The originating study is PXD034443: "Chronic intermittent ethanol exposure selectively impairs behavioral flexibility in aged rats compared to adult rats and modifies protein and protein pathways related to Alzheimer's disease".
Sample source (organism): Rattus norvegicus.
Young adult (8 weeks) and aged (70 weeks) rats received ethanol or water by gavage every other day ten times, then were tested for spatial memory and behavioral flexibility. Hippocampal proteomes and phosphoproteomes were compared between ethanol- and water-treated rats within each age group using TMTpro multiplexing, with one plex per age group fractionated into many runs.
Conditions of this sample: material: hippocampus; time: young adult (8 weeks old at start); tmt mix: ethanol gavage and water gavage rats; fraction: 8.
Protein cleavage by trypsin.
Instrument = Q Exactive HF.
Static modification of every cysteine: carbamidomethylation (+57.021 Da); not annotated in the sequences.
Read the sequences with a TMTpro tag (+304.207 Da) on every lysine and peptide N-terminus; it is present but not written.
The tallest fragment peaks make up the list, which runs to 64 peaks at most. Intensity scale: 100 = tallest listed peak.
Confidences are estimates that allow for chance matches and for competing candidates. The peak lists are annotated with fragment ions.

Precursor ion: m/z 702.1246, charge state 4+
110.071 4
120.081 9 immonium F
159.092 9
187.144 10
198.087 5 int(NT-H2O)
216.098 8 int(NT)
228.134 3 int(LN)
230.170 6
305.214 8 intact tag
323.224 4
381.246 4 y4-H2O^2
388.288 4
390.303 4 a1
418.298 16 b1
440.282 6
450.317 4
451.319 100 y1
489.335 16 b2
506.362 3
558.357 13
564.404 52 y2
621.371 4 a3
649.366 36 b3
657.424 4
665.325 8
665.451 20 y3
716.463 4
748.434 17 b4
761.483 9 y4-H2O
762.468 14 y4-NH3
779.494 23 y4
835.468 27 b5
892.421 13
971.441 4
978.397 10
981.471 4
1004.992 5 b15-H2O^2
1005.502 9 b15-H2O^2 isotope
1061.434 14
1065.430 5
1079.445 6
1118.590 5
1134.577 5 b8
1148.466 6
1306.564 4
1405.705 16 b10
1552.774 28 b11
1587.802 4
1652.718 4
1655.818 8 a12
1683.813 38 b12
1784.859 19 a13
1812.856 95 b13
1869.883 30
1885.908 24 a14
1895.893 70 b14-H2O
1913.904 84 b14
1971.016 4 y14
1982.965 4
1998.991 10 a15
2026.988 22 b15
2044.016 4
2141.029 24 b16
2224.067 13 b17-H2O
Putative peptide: IACVSPSDRDFMETLNTLK
P(correct): 99%
Precursor mass error: -0.2 ppm
Explained intensity: 81%
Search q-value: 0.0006
Cleavage: one end was not made by the enzyme
Order not fixed by the main ion series: P6-D8, R9-D10